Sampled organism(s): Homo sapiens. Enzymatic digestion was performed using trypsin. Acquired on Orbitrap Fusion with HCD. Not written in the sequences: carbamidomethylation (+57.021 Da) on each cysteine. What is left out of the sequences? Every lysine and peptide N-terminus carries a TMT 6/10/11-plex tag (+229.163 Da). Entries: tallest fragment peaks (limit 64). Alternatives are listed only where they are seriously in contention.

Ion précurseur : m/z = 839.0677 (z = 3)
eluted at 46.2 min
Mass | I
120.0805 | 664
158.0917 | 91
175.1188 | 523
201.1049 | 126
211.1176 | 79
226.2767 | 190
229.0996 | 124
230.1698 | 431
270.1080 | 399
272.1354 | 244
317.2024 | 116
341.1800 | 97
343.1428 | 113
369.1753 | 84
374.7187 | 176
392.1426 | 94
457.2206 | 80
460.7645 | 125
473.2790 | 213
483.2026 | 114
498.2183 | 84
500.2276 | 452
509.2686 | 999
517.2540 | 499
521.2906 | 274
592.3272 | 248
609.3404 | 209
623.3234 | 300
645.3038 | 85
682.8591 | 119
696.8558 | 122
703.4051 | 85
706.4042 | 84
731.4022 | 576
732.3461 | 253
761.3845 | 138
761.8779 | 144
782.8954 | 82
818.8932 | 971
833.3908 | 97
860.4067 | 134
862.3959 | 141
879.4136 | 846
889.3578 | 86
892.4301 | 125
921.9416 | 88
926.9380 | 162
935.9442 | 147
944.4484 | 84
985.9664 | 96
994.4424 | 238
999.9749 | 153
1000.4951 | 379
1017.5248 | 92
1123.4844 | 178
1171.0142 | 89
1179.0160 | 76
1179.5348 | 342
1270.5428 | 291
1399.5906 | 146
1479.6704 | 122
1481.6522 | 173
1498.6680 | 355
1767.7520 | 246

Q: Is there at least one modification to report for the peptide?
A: No reportable modification.

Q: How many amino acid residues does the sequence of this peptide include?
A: 20 residues long.

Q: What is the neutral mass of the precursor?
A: Applying (m/z − 1.00728) × 3 yields 2514.181 Da.

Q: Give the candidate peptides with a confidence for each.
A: SGFARPGDVEFEDFSQPMNR (confidence 99%)

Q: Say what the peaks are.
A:
120.0805	F immonium
158.0917	y1-NH3
175.1188	y1
201.1049	internal PM-CO
229.0996	internal PM
230.1698	cleaved tag
270.1080	internal PGD
272.1354	y2-NH3
317.2024	b1
343.1428	internal PMN
369.1753	internal PGDV
374.7187	b5(2+)
392.1426	internal FED
498.2183	internal PGDVE
500.2276	y4-NH3
509.2686	b8(2+)
517.2540	y4
521.2906	b3
592.3272	b4
623.3234	b10(2+)
645.3038	y5
696.8558	b11(2+)
731.4022	b5-NH3
732.3461	y6
761.3845	b12(2+)
818.8932	b13(2+)
833.3908	parent-NH3(3+)
862.3959	y7-NH3
879.4136	y7
892.4301	b14(2+)
926.9380	b15-H2O(2+)
935.9442	b15(2+)
994.4424	y8
999.9749	b16(2+)
1000.4951	b8-NH3
1017.5248	b8
1123.4844	y9
1270.5428	y10
1399.5906	y11
1481.6522	y12-NH3
1498.6680	y12
1767.7520	y15

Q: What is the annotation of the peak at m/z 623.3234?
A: The peak at m/z 623.3234 belongs to b10(2+), i.e. the first 10 residues (SGFARPGDVE), charge 2+.

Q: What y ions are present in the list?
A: y1, y4, y5, y6, y7, y8, y9, y10, y11, y12 and y15.

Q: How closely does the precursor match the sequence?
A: Taking 839.0673 as the calculated m/z, the error equals +0.5 ppm.